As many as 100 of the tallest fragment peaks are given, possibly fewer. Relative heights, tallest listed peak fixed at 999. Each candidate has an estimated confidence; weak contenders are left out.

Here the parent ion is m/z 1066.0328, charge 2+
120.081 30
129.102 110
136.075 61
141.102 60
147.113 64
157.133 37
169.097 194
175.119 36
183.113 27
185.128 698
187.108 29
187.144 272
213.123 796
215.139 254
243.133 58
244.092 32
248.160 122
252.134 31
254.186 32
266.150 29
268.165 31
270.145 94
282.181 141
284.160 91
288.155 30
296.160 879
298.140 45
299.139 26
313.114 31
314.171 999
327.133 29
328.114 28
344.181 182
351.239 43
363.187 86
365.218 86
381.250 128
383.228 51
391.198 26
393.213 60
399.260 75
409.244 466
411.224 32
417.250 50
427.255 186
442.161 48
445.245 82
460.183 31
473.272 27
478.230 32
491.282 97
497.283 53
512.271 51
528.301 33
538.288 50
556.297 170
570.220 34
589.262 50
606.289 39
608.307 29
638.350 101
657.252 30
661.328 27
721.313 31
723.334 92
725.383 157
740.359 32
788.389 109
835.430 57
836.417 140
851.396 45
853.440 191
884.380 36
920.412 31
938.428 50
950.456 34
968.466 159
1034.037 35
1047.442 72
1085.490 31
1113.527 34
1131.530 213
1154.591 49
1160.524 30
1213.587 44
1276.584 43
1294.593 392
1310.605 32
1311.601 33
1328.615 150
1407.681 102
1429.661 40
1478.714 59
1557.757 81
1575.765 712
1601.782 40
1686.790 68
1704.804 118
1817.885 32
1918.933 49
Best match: (+26.02)-SVTIEPAIYYDQSFKDTK - good
Mods: an acetaldehyde adduct on the N-terminus | Precursor mass error: -0.5 ppm | Matched intensity: 83% | Neutral mass: 2130.051 Da
Assignments: 147.113 (y1 +K), 248.160 (y2 +T), 363.187 (y3 +D), 491.282 (y4 +K), 638.350 (y5 +F), 725.383 (y6 +S), 853.440 (y7 +Q), 968.466 (y8 +D), 1131.530 (y9 +Y), 1294.593 (y10 +Y), 1407.681 (y11 +I), 1478.714 (y12 +A), 1575.765 (y13 +P), 788.389 (y13 2+), 1704.804 (y14 +E), 1817.885 (y15 +I), 1918.933 (y16 +T), 213.123 (b2 +(+26.02)-SV), 314.171 (b3 +T), 427.255 (b4 +I), 556.297 (b5 +E), 129.102 (y1-H2O), 473.272 (y4-H2O), 835.430 (y7-H2O), 836.417 (y7-NH3), 950.456 (y8-H2O), 1113.527 (y9-H2O), 1276.584 (y10-H2O), 1557.757 (y13-H2O), 1686.790 (y14-H2O), 296.160 (b3-H2O), 409.244 (b4-H2O), 538.288 (b5-H2O), 185.128 (a2), 399.260 (a4), 528.301 (a5), 141.102 (int. PA-CO), 169.097 (int. PA), 187.144 (int. TI-CO), 215.139 (int. TI), 243.133 (int. IE), 244.092 (int. DQ), 282.181 (int. PAI), 298.140 (int. EPA), 299.139 (int. YY-CO), 327.133 (int. YY), 344.181 (int. TIE), 391.198 (int. FKD), 411.224 (int. IEPA), 442.161 (int. YYD), 445.245 (int. PAIY), 478.230 (int. SFKD), 570.220 (int. YYDQ), 608.307 (int. PAIYY), 723.334 (int. PAIYYD), 120.081 (Imm-F), 136.075 (Imm-Y)

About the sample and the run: Organism(s): Prevotella intermedia ATCC 25611 = DSM 20706. Sample conditions: strain: ATCC 25611; medium: brain-heart infusion and tryptic soy broth with hemin, vitamin K and cysteine; time: 24 h growth. Proteolytic enzyme: trypsin. The data come from Orbitrap Fusion Lumos.